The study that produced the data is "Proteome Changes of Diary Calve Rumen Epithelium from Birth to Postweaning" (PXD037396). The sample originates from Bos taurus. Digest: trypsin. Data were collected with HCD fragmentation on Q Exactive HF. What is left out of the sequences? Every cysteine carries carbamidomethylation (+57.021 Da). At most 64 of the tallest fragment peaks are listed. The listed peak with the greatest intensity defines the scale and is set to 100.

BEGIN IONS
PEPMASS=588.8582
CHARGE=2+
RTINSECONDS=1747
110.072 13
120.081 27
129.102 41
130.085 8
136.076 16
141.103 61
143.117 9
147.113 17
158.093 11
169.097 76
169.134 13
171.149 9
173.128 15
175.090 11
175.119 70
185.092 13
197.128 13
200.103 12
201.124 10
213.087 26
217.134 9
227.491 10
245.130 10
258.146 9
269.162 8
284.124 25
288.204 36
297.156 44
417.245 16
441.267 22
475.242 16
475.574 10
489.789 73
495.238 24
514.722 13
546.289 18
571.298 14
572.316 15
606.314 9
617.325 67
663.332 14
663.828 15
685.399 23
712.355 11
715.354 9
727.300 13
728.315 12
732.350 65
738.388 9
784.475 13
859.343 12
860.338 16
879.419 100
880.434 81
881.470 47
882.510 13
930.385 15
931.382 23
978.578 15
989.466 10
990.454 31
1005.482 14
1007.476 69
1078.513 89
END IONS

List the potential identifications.
VVPPVLATQPR 99%

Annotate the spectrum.
158.093 is y1-NH3; 171.149 is a2; 175.119 is y1; 441.267 is y8++; 489.789 is y9++; 572.316 is y5; 685.399 is y6; 784.475 is y7; 978.578 is y9

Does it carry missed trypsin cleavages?
Missed cleavages: none.

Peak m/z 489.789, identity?
Assignment for m/z 489.789: y9++, i.e. the last 9 residues (PPVLATQPR), charge 2+.

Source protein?
Papilin (PAPLN, A0AAA9RVQ1), residues 1249 to 1259.